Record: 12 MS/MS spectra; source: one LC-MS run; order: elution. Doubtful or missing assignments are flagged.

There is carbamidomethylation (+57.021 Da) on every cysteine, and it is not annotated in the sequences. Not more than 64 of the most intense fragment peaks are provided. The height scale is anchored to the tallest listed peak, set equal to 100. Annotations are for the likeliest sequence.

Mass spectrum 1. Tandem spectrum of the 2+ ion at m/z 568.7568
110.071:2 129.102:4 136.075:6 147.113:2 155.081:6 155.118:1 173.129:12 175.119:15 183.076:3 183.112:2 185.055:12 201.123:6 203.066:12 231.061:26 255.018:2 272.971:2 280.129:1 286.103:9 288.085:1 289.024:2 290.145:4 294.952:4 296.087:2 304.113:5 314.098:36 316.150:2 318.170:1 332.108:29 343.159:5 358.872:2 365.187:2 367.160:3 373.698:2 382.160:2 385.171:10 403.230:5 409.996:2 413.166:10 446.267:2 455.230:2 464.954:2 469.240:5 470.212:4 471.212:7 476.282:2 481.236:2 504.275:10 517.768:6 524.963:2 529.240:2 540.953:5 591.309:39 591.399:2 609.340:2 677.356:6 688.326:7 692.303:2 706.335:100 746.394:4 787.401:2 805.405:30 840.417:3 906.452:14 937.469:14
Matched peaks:
175.119 y1 +R
290.145 y2 +D
403.230 y3 +I
504.275 y4 +T
591.309 y5 +S
706.335 y6 +D
805.405 y7 +V
906.452 y8 +T
231.061 b2 +DD
332.108 b3 +T
688.326 y6-H2O
314.098 b3-H2O
413.166 b4-H2O
203.066 a2
304.113 a3
173.129 internal-TV-CO
183.112 internal-TV-H2O
201.123 internal-TV
316.150 internal-DTV
Candidate: DDTVDSTIDR
Estimated probability: 0.99
Modifications: none
Calculated mass: 1135.4993 Da
Mass error: -0.2 ppm
Bond coverage: 8 of 9
Species: Homo sapiens
Precursor neutral mass: 1135.499 Da

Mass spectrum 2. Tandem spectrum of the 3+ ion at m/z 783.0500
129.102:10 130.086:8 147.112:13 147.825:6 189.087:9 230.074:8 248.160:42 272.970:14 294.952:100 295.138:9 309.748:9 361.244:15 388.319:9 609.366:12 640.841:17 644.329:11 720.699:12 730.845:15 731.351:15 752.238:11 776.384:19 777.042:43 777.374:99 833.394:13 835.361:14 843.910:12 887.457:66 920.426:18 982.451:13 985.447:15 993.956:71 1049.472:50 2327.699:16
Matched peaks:
147.112 y1 +K
248.160 y2 +T
361.244 y3 +L
776.384 y7
833.394 y8 +G
920.426 y9 +S
1049.472 y10 +E
730.845 y15++
189.087 b2 +ST
887.457 b8
993.956 b20++
129.102 y1-H2O
130.086 y1-NH3
644.329 y6-H2O
640.841 b13-H2O++
985.447 b20-NH3++
777.042 p-H2O+++
777.374 p-NH3+++
731.351 y15++ M+1
Candidate: STIDREGKPGGTVESGNGEDLTK
Estimated probability: 0.90
Modifications: none
Calculated mass: 2346.1299 Da
Mass error: -0.7 ppm
Bond coverage: 9 of 22
Species: Homo sapiens
Precursor neutral mass: 2346.128 Da

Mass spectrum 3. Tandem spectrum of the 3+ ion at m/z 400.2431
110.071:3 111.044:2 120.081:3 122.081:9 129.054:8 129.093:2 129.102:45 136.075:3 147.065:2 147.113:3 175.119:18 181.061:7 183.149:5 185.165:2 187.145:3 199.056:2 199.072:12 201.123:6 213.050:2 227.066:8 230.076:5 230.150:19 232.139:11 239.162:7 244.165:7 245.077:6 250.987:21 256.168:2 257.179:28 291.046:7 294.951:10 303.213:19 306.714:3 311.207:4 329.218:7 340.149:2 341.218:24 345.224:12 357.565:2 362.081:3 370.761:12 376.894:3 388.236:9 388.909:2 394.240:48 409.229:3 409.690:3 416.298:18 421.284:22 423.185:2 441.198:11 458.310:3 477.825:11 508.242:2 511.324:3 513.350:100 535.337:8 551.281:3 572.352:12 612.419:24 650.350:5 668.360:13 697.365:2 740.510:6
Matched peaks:
175.119 y1 +R
303.213 y2 +K
416.298 y3 +L
513.350 y4 +P
257.179 y4++
612.419 y5 +V
306.714 y5++
740.510 y6 +K
370.761 y6++
421.284 y7++ +T
477.825 y8++ +L
535.337 y9++ +D
245.077 b2 +ED
227.066 b2-H2O
340.149 b3-H2O
441.198 b4-H2O
668.360 b6-H2O
394.240 p-H2O+++
230.150 internal-TK
311.207 internal-TKV-H2O
329.218 internal-TKV
Candidate: EDLTKVPLKR
Estimated probability: 0.99
Modifications: none
Calculated mass: 1197.7081 Da
Mass error: -0.5 ppm
Bond coverage: 9 of 9
Species: Homo sapiens
Precursor neutral mass: 1197.707 Da

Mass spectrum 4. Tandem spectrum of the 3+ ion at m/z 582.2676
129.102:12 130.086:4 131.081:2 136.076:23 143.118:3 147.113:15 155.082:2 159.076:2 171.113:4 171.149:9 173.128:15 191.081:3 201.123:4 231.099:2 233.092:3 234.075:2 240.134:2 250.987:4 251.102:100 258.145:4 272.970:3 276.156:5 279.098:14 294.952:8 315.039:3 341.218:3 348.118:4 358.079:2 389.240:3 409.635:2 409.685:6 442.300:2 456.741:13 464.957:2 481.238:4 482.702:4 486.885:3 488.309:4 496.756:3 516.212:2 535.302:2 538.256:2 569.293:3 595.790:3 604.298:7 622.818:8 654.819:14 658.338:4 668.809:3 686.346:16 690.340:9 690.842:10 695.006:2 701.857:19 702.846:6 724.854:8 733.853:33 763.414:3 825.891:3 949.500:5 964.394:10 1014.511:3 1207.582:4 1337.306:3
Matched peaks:
147.113 y1 +K
276.156 y2 +E
389.240 y3 +L
488.309 y4 +V
949.500 y8
1207.582 y10 +EE
604.298 y10++
654.819 y11++ +T
690.340 y12++ +A
733.853 y13++ +S
279.098 b2 +DY
129.102 y1-H2O
130.086 y1-NH3
258.145 y2-H2O
595.790 y10-NH3++
622.818 y11-CH4SO++
658.338 y12-CH4SO++
701.857 y13-CH4SO++
724.854 y13-H2O++
348.118 b3-H2O
251.102 a2
131.081 internal-SA-CO
159.076 internal-SA
231.099 internal-TE
136.076 imm. Y
690.842 y12++ M+1
Candidate: DYSATEEGM[+15.9949]KEVLEK
Estimated probability: 0.99
Modifications: oxidation on M9
Calculated mass: 1743.7873 Da
Mass error: -3.6 ppm
Bond coverage: 9 of 14
Species: Homo sapiens
Precursor neutral mass: 1743.781 Da

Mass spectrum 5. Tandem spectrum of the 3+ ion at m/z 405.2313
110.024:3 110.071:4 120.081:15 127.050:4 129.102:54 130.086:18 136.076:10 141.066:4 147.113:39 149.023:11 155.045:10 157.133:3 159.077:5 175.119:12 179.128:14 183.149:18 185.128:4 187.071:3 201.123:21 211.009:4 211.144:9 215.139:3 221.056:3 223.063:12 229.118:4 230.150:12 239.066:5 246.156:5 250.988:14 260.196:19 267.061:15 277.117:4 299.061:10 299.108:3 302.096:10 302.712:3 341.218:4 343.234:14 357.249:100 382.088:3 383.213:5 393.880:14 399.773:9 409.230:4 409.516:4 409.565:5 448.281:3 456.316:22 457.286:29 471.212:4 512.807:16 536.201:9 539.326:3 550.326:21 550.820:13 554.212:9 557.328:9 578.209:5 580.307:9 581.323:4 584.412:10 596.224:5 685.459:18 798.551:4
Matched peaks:
147.113 y1 +K
260.196 y2 +L
357.249 y3 +P
179.128 y3++
456.316 y4 +V
584.412 y5 +K
685.459 y6 +T
343.234 y6++
798.551 y7 +L
399.773 y7++
457.286 y8++ +D
550.326 y10++ +GE
129.102 y1-H2O
130.086 y1-NH3
448.281 y8-H2O++
512.807 y9-H2O++
155.045 b2-NH3
159.077 internal-GE-CO
183.149 internal-PL-CO
187.071 internal-GE
201.123 internal-DL-CO
211.144 internal-PL
215.139 internal-LT
229.118 internal-DL
230.150 internal-TK
302.096 internal-GED
Candidate: NGEDLTKVPLK
Estimated probability: 0.99
Modifications: none
Calculated mass: 1212.6714 Da
Mass error: +0.5 ppm
Bond coverage: 9 of 10
Species: Homo sapiens
Precursor neutral mass: 1212.672 Da

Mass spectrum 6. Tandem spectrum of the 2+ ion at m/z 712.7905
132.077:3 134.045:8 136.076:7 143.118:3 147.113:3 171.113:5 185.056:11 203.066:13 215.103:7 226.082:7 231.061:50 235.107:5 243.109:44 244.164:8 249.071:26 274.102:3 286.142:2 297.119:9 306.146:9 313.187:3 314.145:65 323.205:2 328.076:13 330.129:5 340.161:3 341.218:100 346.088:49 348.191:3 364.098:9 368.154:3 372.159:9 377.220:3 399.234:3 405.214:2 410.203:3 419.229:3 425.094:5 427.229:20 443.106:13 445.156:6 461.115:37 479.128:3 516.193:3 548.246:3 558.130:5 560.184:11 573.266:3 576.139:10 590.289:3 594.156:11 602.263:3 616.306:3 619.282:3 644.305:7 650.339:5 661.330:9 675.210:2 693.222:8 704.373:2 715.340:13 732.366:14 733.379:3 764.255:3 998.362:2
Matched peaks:
134.045 y1 +D
249.071 y2 +D
364.098 y3 +D
479.128 y4 +D
594.156 y5 +D
693.222 y6 +V
764.255 y7 +A
998.362 y9 +YA
243.109 b2 +NQ
314.145 b3 +A
427.229 b4 +I
590.289 b5 +Y
661.330 b6 +A
732.366 b7 +A
231.061 y2-H2O
346.088 y3-H2O
461.115 y4-H2O
576.139 y5-H2O
675.210 y6-H2O
226.082 b2-NH3
297.119 b3-NH3
410.203 b4-NH3
573.266 b5-NH3
644.305 b6-NH3
715.340 b7-NH3
399.234 a4
704.373 a7
143.118 internal-AV-CO
171.113 internal-AV
215.103 internal-VD
235.107 internal-YA
306.146 internal-YAA
313.187 internal-QAI
330.129 internal-VDD
348.191 internal-AIY
405.214 internal-YAAV
419.229 internal-AIYA
445.156 internal-VDDD
136.076 imm. Y
Candidate: NQAIYAAVDDDDD
Estimated probability: 0.90
Modifications: none
Calculated mass: 1423.5739 Da
Mass error: -5.3 ppm
Bond coverage: 11 of 12
Species: Homo sapiens
Precursor neutral mass: 1423.566 Da

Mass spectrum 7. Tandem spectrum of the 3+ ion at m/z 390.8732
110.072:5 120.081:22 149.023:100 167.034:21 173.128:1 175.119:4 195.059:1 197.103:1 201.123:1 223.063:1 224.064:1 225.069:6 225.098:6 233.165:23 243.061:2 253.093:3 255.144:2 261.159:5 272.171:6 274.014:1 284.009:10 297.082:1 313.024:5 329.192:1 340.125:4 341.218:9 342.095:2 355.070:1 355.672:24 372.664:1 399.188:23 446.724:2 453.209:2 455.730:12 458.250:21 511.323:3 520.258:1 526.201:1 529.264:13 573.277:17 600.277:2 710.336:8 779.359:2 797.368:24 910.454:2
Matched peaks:
175.119 y1 +R
272.171 y2 +P
458.250 y3 +W
573.277 y4 +D
710.336 y5 +H
355.672 y5++
797.368 y6 +S
399.188 y6++
910.454 y7 +L
455.730 y7++
529.264 y8++ +F
261.159 b2 +IF
255.144 y2-NH3
779.359 y6-H2O
446.724 y7-H2O++
520.258 y8-H2O++
233.165 a2
173.128 internal-LS-CO
197.103 internal-SH-CO
201.123 internal-LS
225.098 internal-SH
253.093 internal-HD
340.125 internal-SHD
453.209 internal-LSHD
526.201 internal-SHDW
110.072 imm. H
120.081 imm. F
Candidate: IFLSHDWPR
Estimated probability: 0.99
Modifications: none
Calculated mass: 1169.5982 Da
Mass error: -0.3 ppm
Bond coverage: 8 of 8
Species: Homo sapiens
Precursor neutral mass: 1169.598 Da

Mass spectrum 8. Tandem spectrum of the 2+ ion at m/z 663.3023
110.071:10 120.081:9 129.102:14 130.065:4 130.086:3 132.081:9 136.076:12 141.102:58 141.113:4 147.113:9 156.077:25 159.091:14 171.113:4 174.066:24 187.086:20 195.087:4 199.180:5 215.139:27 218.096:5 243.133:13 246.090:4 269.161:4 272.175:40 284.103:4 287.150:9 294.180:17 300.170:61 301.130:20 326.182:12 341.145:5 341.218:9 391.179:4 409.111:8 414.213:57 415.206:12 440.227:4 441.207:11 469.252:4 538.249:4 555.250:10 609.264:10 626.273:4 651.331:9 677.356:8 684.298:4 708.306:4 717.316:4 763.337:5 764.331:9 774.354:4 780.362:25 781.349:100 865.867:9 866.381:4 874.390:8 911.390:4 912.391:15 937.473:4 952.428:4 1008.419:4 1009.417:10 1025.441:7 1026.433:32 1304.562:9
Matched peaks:
156.077 y1 +H
269.161 y2 +L
326.182 y3 +G
441.207 y4 +N[+0.9840]
555.250 y5 +N
684.298 y6 +E
781.349 y7 +P
391.179 y7++
912.391 y8 +M
1026.433 y9 +N
300.170 b2 +LW
414.213 b3 +N
763.337 y7-H2O
764.331 y7-NH3
1008.419 y9-H2O
1009.417 y9-NH3
272.175 a2
171.113 internal-GL
218.096 internal-NM-CO
246.090 internal-NM
301.130 internal-WN
341.145 internal-PEN
110.071 imm. H
159.091 imm. W
Candidate: LWNMPENN[+0.9840]GLH
Estimated probability: 0.90
Alternatives: LWNMPEN[+0.9840]NGLH 0.10
The site of the modification is ambiguous.
Modifications: deamidation on N8
Calculated mass: 1324.5870 Da
Mass error: +2.3 ppm
Bond coverage: 9 of 10
Species: Homo sapiens
Precursor neutral mass: 1324.590 Da

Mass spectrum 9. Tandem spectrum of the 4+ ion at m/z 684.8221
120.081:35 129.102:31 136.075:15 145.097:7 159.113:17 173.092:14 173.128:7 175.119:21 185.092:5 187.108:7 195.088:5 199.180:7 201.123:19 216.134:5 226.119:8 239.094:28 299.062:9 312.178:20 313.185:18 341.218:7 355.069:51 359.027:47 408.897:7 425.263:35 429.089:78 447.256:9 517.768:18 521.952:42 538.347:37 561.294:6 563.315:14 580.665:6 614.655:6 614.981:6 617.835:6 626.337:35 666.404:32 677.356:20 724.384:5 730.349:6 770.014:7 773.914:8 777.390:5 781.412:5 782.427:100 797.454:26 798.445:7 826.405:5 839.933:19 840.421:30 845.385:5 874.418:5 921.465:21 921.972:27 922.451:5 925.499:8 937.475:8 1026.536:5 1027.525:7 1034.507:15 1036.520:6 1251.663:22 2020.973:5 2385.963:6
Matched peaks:
175.119 y1 +R
312.178 y2 +H
425.263 y3 +I
538.347 y4 +L
666.404 y5 +Q
797.454 y6 +M
925.499 y7 +Q
1026.536 y8 +T
1251.663 y10 +PQ
626.337 y10++
782.427 y13++ +PSK
521.952 y13+++
839.933 y14++ +D
921.465 y15++ +Y
614.655 y15+++
773.914 y13-NH3++
145.097 internal-TA-CO
159.113 internal-SV-CO
173.092 internal-TA
173.128 internal-VT-CO
185.092 internal-PS
187.108 internal-SV
201.123 internal-VT
216.134 internal-SK
226.119 internal-PQ
313.185 internal-PSK
120.081 imm. F
136.075 imm. Y
921.972 y15++ M+1
Candidate: [+43.0058]-N[+0.9840]FSVTAACYDPSKPQTQMQLIHR
Estimated probability: 0.70
Alternatives: [+43.0058]-NFSVTAACYDPSKPQTQMQLIHR selected as M+1 0.20
The 1 Da shift has two readings: isotope or deamidation.
Species: Homo sapiens
Precursor neutral mass: 2735.259 Da

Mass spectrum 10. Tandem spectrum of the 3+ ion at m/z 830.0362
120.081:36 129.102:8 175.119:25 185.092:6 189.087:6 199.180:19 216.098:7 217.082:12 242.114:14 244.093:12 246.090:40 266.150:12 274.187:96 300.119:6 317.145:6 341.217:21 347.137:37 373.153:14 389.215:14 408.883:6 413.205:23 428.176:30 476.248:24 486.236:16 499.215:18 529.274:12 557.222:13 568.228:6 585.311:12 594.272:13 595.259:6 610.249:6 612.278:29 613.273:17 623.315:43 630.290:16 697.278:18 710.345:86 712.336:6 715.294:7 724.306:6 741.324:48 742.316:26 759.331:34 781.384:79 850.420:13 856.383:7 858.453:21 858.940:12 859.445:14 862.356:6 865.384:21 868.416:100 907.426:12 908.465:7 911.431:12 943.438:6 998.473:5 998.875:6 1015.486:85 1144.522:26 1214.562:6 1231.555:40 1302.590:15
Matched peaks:
175.119 y1 +R
274.187 y2 +V
389.215 y3 +D
476.248 y4 +S
623.315 y5 +F
710.345 y6 +S
781.384 y7 +A
868.416 y8 +S
1015.486 y9 +F
1144.522 y10 +E
1231.555 y11 +S
1302.590 y12 +A
865.384 y16++
246.090 b2 +MN
347.137 b3 +T
630.290 b6 +PSV
759.331 b7 +E
856.383 b8 +P
612.278 b6-H2O
741.324 b7-H2O
185.092 internal-PS
189.087 internal-SE-CO
216.098 internal-NT
217.082 internal-SE
244.093 internal-DQ
300.119 internal-PSD
413.205 internal-PSVE
428.176 internal-PSDQ
499.215 internal-PSDQA
120.081 imm. F
Candidate: MNTPSVEPSDQASEFSASFSDVR
Estimated probability: 0.99
Modifications: none
Calculated mass: 2487.0860 Da
Mass error: +0.3 ppm
Bond coverage: 17 of 22
Species: Homo sapiens
Precursor neutral mass: 2487.087 Da

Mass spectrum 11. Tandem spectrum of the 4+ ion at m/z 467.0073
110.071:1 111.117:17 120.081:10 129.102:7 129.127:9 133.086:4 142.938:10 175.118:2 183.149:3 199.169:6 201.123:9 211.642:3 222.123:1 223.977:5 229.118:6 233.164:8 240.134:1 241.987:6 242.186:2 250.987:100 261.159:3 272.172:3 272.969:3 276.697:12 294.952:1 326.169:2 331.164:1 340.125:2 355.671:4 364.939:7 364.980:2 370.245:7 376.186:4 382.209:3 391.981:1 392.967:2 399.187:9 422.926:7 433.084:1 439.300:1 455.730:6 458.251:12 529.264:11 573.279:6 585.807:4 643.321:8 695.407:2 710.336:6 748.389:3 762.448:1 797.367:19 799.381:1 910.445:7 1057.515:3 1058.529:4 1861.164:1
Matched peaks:
175.118 y1 +R
272.172 y2 +P
458.251 y3 +W
573.279 y4 +D
710.336 y5 +H
355.671 y5++
797.367 y6 +S
399.187 y6++
910.445 y7 +L
455.730 y7++
1057.515 y8 +F
529.264 y8++
585.807 y9++ +I
643.321 y10++ +D
748.389 y12++ +PI
242.186 b2 +LK
370.245 b3 +Q
695.407 b6 +PID
326.169 internal-PID
340.125 internal-SHD
376.186 internal-DIF
110.071 imm. H
120.081 imm. F
Candidate: LKQPIDIFLSHDWPR
Estimated probability: 0.99
Modifications: none
Calculated mass: 1863.9996 Da
Mass error: +0.3 ppm
Bond coverage: 12 of 14
Species: Homo sapiens
Precursor neutral mass: 1864.000 Da

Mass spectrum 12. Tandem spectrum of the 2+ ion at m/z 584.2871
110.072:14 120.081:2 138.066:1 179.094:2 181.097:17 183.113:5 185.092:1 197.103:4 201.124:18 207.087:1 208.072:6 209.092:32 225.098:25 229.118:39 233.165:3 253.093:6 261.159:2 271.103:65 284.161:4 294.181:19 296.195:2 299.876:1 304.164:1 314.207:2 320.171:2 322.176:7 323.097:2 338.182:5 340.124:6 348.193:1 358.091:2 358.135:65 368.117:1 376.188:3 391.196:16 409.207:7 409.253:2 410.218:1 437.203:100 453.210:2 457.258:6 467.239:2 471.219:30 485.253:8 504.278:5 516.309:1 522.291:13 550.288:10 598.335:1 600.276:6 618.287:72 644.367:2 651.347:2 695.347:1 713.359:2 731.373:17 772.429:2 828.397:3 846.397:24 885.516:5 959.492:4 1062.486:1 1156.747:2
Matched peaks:
271.103 y2 +HD
358.135 y3 +S
471.219 y4 +L
618.287 y5 +F
731.373 y6 +I
846.397 y7 +D
209.092 b2 +[-17.0265]-QP
322.176 b3 +I
437.203 b4 +D
550.288 b5 +I
253.093 y2-H2O
340.124 y3-H2O
453.210 y4-H2O
600.276 y5-H2O
713.359 y6-H2O
304.164 b3-H2O
181.097 a2
294.181 a3
409.207 a4
522.291 a5
183.113 internal-LS-H2O
197.103 internal-SH-CO
201.124 internal-LS
207.087 internal-SH-H2O
225.098 internal-SH
229.118 internal-ID
233.165 internal-IF-CO
261.159 internal-IF
320.171 internal-LSH-H2O
338.182 internal-LSH
348.193 internal-FLS
376.188 internal-DIF
485.253 internal-FLSH
110.072 imm. H
120.081 imm. F
Candidate: [-17.0265]-QPIDIFLSHD
Estimated probability: 0.99
Modifications: cyclisation to pyroglutamate on the N-terminus
Calculated mass: 1166.5608 Da
Mass error: -1.0 ppm
Bond coverage: 7 of 9
Species: Homo sapiens
Precursor neutral mass: 1166.560 Da

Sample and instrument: Organism of origin: Homo sapiens. Peptides were fragmented with HCD.